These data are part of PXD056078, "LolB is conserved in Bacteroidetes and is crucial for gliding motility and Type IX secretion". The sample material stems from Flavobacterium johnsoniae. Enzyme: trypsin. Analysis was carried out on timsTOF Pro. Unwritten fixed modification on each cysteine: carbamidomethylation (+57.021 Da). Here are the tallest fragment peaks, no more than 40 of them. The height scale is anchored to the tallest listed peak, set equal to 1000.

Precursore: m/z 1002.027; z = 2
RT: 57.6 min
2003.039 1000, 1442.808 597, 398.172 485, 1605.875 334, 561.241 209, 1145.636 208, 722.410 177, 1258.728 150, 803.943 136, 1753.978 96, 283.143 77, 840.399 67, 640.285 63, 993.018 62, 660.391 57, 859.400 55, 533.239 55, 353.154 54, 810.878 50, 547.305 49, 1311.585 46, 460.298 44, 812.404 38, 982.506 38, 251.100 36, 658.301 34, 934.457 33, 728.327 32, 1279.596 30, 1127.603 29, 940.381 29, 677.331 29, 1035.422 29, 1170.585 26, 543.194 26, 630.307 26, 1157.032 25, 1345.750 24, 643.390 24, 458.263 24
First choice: SYFYPSIN[Deamidated]GSLILSEALK
Chance of being right: 80%
Observed mass: 2002.039 Da
Fragment annotation: 547.305: y5; 660.391: y6; 1145.636: y11; 1258.728: y12; 1345.750: y13; 1442.808: y14; 1605.875: y15; 251.100: b2; 398.172: b3; 561.241: b4; 640.285: b5-18; 840.399: b7-18; 533.239: a4; 993.018: prec-18^2; 2003.039: prec